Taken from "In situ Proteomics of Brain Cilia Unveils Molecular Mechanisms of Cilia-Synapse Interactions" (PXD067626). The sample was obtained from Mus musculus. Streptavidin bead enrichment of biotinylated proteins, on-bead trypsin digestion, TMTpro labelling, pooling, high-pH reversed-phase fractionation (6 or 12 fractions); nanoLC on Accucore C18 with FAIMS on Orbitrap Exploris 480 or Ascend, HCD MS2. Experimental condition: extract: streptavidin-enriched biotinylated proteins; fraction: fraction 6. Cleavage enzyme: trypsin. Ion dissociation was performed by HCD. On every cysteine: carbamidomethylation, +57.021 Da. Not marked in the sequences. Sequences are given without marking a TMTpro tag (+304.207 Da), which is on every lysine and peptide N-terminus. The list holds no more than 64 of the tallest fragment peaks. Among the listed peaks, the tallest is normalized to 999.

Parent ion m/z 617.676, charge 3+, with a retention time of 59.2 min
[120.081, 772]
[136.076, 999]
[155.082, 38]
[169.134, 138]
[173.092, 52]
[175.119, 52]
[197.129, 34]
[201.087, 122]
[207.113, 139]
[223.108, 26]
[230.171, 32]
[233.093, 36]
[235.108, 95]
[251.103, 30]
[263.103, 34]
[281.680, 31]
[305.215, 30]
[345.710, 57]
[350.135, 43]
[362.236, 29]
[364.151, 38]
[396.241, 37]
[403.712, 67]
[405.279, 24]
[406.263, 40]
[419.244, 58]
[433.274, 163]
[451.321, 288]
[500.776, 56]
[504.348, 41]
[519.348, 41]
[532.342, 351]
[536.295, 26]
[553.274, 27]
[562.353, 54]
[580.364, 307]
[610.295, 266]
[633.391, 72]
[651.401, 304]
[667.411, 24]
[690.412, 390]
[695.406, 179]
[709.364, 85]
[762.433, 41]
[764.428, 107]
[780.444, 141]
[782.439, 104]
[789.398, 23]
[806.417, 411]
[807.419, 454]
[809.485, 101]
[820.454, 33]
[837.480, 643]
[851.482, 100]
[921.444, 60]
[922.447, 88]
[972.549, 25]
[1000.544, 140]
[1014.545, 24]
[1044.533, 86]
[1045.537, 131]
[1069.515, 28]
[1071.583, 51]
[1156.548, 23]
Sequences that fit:
- TLNGFYAEAEK (prob. 0.99)
Elemental formula: C72[13C]14H133N15[15N]4O25
Monoisotopic mass: 1850.0071 Da
Matched intensity: 59%
Backbone bonds with an ion: 10 of 10
Source protein: Golgin subfamily A member 7B (GOLGA7B, Q9D428)
Species: Mus musculus
Neutral mass: 1850.006 Da
Ion assignments: imm. F at 120.081, imm. Y at 136.076, int. AE-CO at 173.092, int. AE at 201.087, int. YA-CO at 207.113, int. YA at 235.108, y2-H2O++ at 281.680, cleaved tag at 305.215, int. YAE at 364.151, b1 at 406.263, y1 at 451.321, b2 at 519.348, y2-H2O at 562.353, y2 at 580.364, b3 at 633.391, y3 at 651.401, b4 at 690.412, y4-H2O at 762.433, y4 at 780.444, a5 at 809.485, b5-NH3 at 820.454, b5 at 837.480, y5 at 851.482, a6 at 972.549, b6 at 1000.544, y6 at 1014.545, b7 at 1071.583
Likely interfering peptide: GAVYSFDPVGSYQR (3+, m/z 617.32): y1 at 175.119, b2 at 433.274, b3 at 532.342, y4 at 553.274, y5 at 610.295, b4 at 695.406, y6 at 709.364, b5 at 782.439, y7 at 806.417, y8 at 921.444, b7 at 1044.533